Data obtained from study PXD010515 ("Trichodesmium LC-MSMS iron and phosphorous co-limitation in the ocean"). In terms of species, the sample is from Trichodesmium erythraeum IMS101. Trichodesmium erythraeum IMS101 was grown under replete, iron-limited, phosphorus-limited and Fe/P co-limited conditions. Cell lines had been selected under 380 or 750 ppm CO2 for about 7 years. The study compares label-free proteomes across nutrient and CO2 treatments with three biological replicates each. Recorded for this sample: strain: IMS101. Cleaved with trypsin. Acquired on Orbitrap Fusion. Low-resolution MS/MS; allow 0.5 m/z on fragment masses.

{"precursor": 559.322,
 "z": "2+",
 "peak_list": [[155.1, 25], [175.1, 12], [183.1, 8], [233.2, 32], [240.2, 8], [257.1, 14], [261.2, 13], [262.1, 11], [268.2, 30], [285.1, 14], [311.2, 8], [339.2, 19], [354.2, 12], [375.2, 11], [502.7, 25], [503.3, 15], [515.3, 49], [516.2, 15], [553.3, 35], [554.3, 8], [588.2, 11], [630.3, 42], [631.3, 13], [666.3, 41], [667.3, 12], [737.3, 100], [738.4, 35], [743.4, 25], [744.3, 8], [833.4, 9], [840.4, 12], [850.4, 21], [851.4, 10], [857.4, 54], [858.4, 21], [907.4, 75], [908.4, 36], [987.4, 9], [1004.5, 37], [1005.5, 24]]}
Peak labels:
  175.1 y1
  553.3 y4
  666.3 y5
  737.3 y6
  850.4 y7
  907.4 y8
  1004.5 y9
  502.7 y9^2
  268.2 b3
  833.4 y7-NH3
  183.1 a2
  240.2 a3
  554.3 y4 13C
  667.3 y5 13C
  738.4 y6 13C
  851.4 y7 13C
  908.4 y8 13C
  1005.5 y9 13C
Peptide call: IPGIALSQYR 0.99
Mods: none
Formula: C51H84N14O14
Bond coverage: 7 of 9
Protein match: 5'-nucleotidase (Tery_2384, Q112H0)
Protein positions: 140-149
Protein's organism: Trichodesmium erythraeum